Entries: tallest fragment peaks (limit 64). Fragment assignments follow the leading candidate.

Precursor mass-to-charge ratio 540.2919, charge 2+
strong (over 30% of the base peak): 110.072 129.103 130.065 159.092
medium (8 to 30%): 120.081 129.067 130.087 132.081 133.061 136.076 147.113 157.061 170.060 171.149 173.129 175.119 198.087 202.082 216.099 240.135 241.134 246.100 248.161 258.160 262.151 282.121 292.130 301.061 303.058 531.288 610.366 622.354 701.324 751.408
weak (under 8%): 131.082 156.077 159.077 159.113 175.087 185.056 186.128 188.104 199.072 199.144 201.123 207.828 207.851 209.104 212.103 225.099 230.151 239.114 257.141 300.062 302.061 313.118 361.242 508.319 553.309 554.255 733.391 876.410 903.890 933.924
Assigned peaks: 147.113 (y1) | 248.161 (y2) | 361.242 (y3) | 508.319 (y4) | 622.354 (y5) | 751.408 (y6) | 216.099 (b2) | 129.103 (y1-H2O) | 130.087 (y1-NH3) | 230.151 (y2-H2O) | 733.391 (y6-H2O) | 198.087 (b2-H2O) | 199.072 (b2-NH3) | 554.255 (b5-H2O) | 701.324 (b6-H2O) | 188.104 (a2) | 531.288 (precursor-H2O(2+)) | 120.081 (imm. F)
Candidate: QSIENFLTK
Certainty: high
Could also be: none in contention
Formula: C48H78N12O16 | Share of listed intensity explained: 28% | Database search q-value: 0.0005 | Source protein: Protein transport protein SEC24 (BJF96_g10004, A0A2J8DY81)

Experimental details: Digest: trypsin. Acquisition details: instrument Q Exactive, fragmentation HCD.